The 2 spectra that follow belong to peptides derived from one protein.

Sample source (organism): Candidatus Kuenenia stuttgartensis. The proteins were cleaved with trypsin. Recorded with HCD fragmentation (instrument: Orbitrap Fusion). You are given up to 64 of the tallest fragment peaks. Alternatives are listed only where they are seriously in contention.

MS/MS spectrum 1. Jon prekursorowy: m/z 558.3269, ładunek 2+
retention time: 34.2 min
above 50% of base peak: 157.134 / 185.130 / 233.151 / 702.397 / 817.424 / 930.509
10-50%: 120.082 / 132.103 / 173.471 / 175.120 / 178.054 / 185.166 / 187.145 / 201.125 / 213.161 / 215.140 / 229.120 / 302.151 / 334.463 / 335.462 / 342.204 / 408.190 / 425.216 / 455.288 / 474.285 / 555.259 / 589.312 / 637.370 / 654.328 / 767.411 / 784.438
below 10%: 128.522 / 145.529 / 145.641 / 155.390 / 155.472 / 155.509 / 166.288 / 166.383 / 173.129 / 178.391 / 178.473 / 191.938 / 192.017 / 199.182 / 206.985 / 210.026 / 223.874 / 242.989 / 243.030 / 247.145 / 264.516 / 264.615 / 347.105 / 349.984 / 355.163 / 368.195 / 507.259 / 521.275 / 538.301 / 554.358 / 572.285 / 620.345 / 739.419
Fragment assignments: [(132.103, "y1 +L"), (233.151, "y2 +T"), (213.161, "b2 +IV"), (538.301, "b6"), (637.370, "b7 +V"), (784.438, "b8 +F"), (215.140, "y2-H2O"), (521.275, "b6-NH3"), (620.345, "b7-NH3"), (767.411, "b8-NH3"), (185.166, "a2"), (368.195, "PGNV internal"), (120.082, "imm F")]
Top hit: IVGPGNVFVTL [99%]

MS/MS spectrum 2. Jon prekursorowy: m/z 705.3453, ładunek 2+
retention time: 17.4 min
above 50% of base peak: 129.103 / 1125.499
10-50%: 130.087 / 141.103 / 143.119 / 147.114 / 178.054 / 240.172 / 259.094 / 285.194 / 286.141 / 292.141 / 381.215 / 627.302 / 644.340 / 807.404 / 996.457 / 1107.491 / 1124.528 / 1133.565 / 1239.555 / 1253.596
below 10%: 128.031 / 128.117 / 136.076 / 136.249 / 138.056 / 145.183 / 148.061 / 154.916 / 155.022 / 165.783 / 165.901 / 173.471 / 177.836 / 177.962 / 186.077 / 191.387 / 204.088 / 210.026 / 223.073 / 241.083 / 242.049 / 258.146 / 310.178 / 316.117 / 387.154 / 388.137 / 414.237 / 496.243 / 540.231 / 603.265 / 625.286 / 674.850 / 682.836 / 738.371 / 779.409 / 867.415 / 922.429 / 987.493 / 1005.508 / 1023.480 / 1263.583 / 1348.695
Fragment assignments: [(147.114, "y1 +K"), (310.178, "y2 +Y"), (381.215, "y3 +A"), (496.243, "y4 +D"), (625.286, "y5 +E"), (738.371, "y6 +I"), (867.415, "y7 +E"), (996.457, "y8 +E"), (1125.499, "y9 +E"), (1253.596, "y10 +K"), (627.302, "y10(2+)"), (285.194, "b2 +(+57.02)-VK"), (414.237, "b3 +E"), (1263.583, "b10"), (130.087, "y1-NH3"), (1107.491, "y9-H2O"), (129.103, "a1"), (241.083, "EE-H2O internal"), (258.146, "KE internal"), (259.094, "EE internal"), (316.117, "EDA internal"), (388.137, "EEE internal"), (136.076, "imm Y")]
Top hit: (+57.02)-VKEEEIEDAYK [85%]

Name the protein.
Histidinol dehydrogenase (hisD, A0A6G7GP84, Kuenenia stuttgartiensis).

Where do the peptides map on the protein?
VKEEEIEDAYK (70-80), IVGPGNVFVTL (212-222).

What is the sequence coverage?
In residues: 22 of 440, or 5%.